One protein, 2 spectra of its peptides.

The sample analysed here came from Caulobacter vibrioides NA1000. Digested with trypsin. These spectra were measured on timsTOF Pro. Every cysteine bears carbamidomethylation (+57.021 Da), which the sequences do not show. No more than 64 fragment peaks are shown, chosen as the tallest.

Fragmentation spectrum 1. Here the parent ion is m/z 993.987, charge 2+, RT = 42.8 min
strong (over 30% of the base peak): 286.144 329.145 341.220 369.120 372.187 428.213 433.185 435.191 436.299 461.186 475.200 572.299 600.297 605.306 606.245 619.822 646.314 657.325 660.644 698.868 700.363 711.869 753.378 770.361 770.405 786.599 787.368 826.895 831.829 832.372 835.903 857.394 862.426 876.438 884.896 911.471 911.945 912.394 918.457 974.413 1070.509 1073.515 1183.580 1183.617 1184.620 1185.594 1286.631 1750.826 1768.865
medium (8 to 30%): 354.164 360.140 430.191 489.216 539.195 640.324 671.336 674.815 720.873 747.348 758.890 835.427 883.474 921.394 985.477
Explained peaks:
ion	m/z
y4	433.19
y6	646.31
y7	747.35
b7	770.36
b8	857.39
b10	1070.51
b11	1183.58
b13^2	671.34
b14^2	720.87
b17	1768.87
b14-H2O^2	711.87
b16-NH3^2	826.90
b17-NH3^2	876.44
b18-NH3^2	911.95
precursor-NH3^2	985.48
internal VND	329.15
internal GTVN	372.19
internal VNDV	428.21
internal TVND	430.19
Call: MVAVTHMSNVLGTVNDVAE
Match probability: 99%
Other contenders: none in contention

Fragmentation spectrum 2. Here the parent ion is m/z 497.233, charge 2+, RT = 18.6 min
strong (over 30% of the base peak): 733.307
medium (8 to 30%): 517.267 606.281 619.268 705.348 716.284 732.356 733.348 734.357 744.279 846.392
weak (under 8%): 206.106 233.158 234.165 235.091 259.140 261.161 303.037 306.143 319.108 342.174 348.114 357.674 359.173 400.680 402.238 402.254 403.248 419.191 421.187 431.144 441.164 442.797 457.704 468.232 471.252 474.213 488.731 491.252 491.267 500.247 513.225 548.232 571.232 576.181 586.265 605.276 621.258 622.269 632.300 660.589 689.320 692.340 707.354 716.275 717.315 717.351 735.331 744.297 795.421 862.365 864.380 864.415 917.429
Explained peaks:
ion	m/z
y3	419.19
y4	548.23
y5	619.27
y6	733.31
y7	846.39
b2	261.16
y6-NH3	716.28
precursor-NH3^2	488.73
Call: FINAERDE
Match probability: 99%
Other contenders: none in contention

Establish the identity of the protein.
Cysteine desulfurase (CCNA_01936, A0A0H3CAQ0).

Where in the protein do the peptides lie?
FINAERDE (83-90), MVAVTHMSNVLGTVNDVAE (169-187).

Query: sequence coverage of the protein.
27 out of 408 residues (7%).